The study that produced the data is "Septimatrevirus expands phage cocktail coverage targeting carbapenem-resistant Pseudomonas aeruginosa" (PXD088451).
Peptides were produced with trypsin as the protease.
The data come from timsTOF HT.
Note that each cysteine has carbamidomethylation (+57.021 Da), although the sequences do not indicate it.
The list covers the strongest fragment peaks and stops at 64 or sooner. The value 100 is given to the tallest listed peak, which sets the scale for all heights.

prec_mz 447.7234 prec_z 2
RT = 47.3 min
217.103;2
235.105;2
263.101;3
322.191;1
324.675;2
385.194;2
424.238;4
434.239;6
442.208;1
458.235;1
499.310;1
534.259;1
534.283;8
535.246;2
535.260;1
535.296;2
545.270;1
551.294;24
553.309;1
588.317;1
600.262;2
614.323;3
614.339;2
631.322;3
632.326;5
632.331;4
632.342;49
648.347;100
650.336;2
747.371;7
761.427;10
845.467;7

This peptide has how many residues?
Number of residues: 7.

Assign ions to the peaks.
434.239 y3 +WTK; 535.296 y4 +T; 632.342 y5 +P; 747.371 y6 +D; 263.101 b2 +FD; 614.323 y5-H2O; 235.105 a2

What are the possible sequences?
FDPTWTK - very likely

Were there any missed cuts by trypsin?
None.

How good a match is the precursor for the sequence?
Expected m/z 447.7214; deviation +4.4 ppm.

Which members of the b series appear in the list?
b2.

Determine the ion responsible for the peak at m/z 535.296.
m/z 535.296 = y4; the last 4 residues (TWTK), charge 1+.